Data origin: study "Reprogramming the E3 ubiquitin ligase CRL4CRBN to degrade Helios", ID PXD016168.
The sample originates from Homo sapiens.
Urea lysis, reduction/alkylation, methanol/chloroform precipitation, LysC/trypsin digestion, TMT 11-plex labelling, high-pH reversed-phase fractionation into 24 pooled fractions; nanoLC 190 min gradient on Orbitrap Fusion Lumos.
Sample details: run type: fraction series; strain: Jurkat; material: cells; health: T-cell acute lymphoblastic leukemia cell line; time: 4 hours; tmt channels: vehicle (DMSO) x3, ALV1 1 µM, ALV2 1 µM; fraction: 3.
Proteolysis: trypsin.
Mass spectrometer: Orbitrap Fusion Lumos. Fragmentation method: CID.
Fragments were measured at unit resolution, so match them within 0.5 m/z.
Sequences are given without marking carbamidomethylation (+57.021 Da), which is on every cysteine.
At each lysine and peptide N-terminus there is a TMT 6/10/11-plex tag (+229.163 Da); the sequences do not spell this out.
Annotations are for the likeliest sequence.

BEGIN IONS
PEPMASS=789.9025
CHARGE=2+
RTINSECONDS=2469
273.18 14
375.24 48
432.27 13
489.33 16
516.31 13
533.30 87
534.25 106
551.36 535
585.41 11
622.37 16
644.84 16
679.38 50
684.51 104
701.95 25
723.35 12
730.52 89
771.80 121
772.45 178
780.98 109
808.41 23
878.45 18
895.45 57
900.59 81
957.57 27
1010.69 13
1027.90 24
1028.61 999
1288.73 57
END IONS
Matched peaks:
551.36 y5+
622.37 y6+
679.38 y7+
808.41 y8+
895.45 y9+
585.41 b3+
684.51 b4+
900.59 b6+
957.57 b7+
1028.61 b8+
1288.73 b10+
273.18 y3-H2O+
533.30 y5-H2O+
534.25 y5-NH3+
878.45 y9-NH3+
1010.69 b8-H2O+
780.98 parent-H2O++
ID: VQQVSEGAPYNGT
ID confidence: 99%
Mods: only the fixed ones
Formula: C65[13C]4H108N17[15N]O24
Calculated monoisotopic mass: 1577.7888 Da
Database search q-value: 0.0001
Residues the ladder does not order: V1-Q3, P9-Y10, N11-T13